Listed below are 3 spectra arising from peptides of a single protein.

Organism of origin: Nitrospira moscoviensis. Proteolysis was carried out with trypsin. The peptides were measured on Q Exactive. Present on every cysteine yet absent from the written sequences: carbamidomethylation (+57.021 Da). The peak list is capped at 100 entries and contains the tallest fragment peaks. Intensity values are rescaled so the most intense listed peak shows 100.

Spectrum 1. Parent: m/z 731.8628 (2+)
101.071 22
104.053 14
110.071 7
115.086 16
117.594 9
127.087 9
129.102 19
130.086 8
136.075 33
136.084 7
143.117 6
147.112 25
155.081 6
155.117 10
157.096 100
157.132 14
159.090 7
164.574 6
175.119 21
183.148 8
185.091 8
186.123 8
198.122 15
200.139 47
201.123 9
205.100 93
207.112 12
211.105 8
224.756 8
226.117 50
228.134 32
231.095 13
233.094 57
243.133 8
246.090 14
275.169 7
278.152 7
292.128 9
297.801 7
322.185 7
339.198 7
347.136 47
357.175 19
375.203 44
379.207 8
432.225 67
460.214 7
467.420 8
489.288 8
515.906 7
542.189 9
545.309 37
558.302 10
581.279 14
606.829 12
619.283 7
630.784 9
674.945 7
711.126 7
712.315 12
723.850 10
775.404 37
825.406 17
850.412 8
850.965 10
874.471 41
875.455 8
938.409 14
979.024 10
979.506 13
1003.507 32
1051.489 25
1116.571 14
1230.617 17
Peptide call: TMNLEVTELGPMK
Probability: 0.99
Labelled peaks: y1 = 147.112, y2 = 278.152, y3 = 375.203, y4 = 432.225, y5 = 545.309, y7 = 775.404, y8 = 874.471, y9 = 1003.507, b2 = 233.094, b3 = 347.136, b4 = 460.214, y1-H2O = 129.102, y1-NH3 = 130.086, a2 = 205.100, internal NLE = 357.175, Imm-M = 104.053

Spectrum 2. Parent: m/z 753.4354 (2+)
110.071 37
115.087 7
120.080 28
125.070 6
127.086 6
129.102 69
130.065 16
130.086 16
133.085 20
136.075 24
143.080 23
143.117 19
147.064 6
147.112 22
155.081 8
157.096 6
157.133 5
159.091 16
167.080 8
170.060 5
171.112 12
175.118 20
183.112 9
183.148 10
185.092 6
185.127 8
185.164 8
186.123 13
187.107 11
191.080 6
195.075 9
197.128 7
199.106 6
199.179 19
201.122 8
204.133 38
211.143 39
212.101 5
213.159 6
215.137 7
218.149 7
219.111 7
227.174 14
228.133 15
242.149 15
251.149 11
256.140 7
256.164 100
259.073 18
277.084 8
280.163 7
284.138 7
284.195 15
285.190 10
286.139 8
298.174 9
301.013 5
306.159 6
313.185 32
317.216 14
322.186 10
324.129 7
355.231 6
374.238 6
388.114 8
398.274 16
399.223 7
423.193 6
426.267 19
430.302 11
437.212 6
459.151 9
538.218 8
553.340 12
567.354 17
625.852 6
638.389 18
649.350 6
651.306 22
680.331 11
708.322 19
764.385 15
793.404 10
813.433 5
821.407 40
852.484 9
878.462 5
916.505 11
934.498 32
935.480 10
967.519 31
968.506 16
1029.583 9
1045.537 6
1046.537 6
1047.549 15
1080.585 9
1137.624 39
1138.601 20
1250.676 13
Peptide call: AAILGIDVDAHLIGK
Probability: 0.99
Labelled peaks: y1 = 147.112, y2 = 204.133, y3 = 317.216, y4 = 430.302, y5 = 567.354, y6 = 638.389, y8 = 852.484, y9 = 967.519, y10 = 1080.585, y11 = 1137.624, y12++ = 625.852, b2 = 143.080, b3 = 256.164, b5 = 426.267, y1-H2O = 129.102, y1-NH3 = 130.086, y2-H2O = 186.123, y2-NH3 = 187.107, b2-H2O = 125.070, a2 = 115.087, a5 = 398.274, internal ILG = 284.195, internal GID = 286.139, internal AHL = 322.186, internal DAH = 324.129, internal AILG = 355.231, internal LGID = 399.223, internal VDAH = 423.193, internal DAHL = 437.212, Imm-H = 110.071

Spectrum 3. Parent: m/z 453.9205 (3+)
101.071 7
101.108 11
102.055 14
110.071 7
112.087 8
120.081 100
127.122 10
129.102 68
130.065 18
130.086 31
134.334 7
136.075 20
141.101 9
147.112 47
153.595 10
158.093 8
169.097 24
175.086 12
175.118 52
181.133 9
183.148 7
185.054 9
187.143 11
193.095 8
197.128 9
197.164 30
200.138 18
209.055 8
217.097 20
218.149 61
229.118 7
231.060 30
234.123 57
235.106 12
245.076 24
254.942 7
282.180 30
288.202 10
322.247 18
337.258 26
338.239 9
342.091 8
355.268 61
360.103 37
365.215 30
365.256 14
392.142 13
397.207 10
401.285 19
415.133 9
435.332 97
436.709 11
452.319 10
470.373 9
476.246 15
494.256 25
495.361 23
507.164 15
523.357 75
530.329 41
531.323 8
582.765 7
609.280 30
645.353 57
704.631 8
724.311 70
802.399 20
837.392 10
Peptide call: KILPALDDEFAK
Probability: 0.99
Labelled peaks: y1 = 147.112, y2 = 218.149, y3 = 365.215, y4 = 494.256, y5 = 609.280, y6 = 724.311, y7 = 837.392, b3 = 355.268, b4 = 452.319, b5 = 523.357, y1-H2O = 129.102, y1-NH3 = 130.086, y2-H2O = 200.138, y4-H2O = 476.246, b3-H2O = 337.258, b3-NH3 = 338.239, a1 = 101.108, a5 = 495.361, internal LPA = 282.180, internal DDE-H2O = 342.091, internal DDE = 360.103, internal DEF = 392.142, internal PALD = 397.207, Imm-E = 102.055, Imm-F = 120.081

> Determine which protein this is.
Trigger factor (tig, A0A0K2G6S9).

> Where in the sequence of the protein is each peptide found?
TMNLEVTELGPMK (2-14), AAILGIDVDAHLIGK (202-216), KILPALDDEFAK (254-265).

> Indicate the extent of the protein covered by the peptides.
The peptides cover 40 of the 440 residues, i.e. 9%.